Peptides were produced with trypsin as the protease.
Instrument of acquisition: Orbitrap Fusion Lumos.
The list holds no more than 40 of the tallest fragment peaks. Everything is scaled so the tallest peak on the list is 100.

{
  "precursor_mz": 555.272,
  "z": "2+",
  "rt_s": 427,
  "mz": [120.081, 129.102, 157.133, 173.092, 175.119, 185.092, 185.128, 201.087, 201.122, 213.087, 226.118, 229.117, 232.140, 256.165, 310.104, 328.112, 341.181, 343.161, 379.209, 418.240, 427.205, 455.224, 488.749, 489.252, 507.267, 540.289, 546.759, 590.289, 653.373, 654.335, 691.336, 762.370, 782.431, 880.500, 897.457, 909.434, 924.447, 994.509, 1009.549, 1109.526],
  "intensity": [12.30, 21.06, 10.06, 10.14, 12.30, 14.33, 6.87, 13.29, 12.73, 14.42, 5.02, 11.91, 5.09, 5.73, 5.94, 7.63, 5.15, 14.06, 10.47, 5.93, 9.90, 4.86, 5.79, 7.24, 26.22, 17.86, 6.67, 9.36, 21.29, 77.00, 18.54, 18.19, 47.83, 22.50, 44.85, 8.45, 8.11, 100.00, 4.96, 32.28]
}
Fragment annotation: 175.119 y1, 232.140 y2, 379.209 y3, 507.267 y4, 654.335 y5, 782.431 y6, 897.457 y7, 994.509 y8, 213.087 b2, 328.112 b3, 488.749 y8-H2O^2+, 310.104 b3-H2O, 185.092 a2, 546.759 prec-NH3^2+, 341.181 int PDK, 120.081 Imm-F
Call: DPDKFQFGR
Reliability: 99%
Competing matches: n/a
Elemental formula: C50H72N14O15; Cleavages seen: 8 of 8; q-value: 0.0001; Residues whose order the peaks leave open: none